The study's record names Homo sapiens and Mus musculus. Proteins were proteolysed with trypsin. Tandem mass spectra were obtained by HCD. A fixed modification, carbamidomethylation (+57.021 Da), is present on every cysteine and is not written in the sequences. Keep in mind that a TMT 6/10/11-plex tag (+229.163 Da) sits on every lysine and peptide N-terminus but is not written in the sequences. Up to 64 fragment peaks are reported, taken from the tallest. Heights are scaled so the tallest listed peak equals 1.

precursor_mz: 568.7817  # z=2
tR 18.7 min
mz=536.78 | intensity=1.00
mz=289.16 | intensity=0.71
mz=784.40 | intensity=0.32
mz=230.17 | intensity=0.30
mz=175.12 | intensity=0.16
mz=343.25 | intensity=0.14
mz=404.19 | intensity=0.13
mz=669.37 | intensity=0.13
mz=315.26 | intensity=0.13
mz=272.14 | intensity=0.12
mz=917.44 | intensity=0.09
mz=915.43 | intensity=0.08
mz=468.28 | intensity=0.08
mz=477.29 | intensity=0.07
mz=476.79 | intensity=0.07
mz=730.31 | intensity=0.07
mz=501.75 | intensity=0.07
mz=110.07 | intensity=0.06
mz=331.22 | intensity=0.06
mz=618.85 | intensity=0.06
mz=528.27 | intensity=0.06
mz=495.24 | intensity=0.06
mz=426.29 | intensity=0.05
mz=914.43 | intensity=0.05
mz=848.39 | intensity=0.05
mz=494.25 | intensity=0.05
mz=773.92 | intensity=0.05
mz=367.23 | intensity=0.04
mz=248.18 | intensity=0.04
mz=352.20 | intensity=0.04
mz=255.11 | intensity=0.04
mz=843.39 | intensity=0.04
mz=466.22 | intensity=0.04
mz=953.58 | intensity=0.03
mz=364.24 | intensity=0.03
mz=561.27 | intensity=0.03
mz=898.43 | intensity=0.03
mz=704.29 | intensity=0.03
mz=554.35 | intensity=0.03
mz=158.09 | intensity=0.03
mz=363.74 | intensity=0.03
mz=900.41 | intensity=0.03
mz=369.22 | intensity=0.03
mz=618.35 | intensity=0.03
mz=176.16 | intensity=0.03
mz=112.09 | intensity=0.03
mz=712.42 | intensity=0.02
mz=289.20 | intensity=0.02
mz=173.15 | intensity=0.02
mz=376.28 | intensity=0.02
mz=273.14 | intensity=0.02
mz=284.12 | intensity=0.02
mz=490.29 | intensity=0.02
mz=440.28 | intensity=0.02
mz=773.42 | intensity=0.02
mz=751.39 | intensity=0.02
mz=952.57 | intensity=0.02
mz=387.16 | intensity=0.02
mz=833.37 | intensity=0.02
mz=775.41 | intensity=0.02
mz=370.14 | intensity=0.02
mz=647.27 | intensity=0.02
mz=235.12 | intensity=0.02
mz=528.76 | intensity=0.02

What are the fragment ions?
175.12 y1, 289.16 y2, 404.19 y3, 647.27 y5, 343.25 b1, 490.29 b2, 618.35 b3, 848.39 b5, 158.09 y1-NH3, 272.14 y2-NH3, 387.16 y3-NH3, 730.31 y6-CH4SO, 426.29 b2-CH4SO, 554.35 b3-CH4SO, 669.37 b4-CH4SO, 784.40 b5-CH4SO, 315.26 a1, 536.78 precursor-CH4SO 2+, 112.09 R-NH3 immonium, 230.17 whole tag

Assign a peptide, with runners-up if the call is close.
LM[Oxidation]QDDNR [high]

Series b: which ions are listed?
b1, b2, b3 and b5.